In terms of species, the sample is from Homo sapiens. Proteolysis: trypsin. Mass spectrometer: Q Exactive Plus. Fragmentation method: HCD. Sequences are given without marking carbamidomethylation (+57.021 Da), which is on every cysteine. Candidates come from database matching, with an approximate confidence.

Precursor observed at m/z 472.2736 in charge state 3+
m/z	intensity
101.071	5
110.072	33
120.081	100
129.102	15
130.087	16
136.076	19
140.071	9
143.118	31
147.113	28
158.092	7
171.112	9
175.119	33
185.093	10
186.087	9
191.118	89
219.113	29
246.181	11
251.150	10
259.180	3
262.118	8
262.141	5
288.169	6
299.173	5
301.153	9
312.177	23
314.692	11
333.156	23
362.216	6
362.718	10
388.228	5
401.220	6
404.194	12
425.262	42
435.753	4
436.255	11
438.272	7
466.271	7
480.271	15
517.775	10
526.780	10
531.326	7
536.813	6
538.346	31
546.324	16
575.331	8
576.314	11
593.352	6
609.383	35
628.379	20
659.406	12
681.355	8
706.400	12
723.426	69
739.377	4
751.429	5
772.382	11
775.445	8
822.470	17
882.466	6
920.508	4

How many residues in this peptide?
12 residues.

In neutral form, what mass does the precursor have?
From (m/z − 1.00728) × 3 we get 1413.799 Da.

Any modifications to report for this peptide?
No.

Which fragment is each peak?
147.113 = y1 | 246.181 = y2 | 546.324 = y5 | 659.406 = y6 | 822.470 = y7 | 480.271 = y8²⁺ | 536.813 = y9²⁺ | 129.102 = y1-H2O | 130.087 = y1-NH3 | 438.272 = b4-H2O | 575.331 = b5-H2O | 576.314 = b5-NH3 | 288.169 = b5-H2O²⁺ | 739.377 = b6-NH3 | 526.780 = b9-H2O²⁺ | 101.071 = a1 | 466.271 = precursor-H2O³⁺ | 301.153 = internal SNV | 110.072 = immonium H | 136.076 = immonium Y

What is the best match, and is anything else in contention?
1. QTLLHYISNVVK	99%

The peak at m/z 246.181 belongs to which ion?
m/z 246.181 is labelled y2, which refers to the last 2 residues (VK), charge 1+.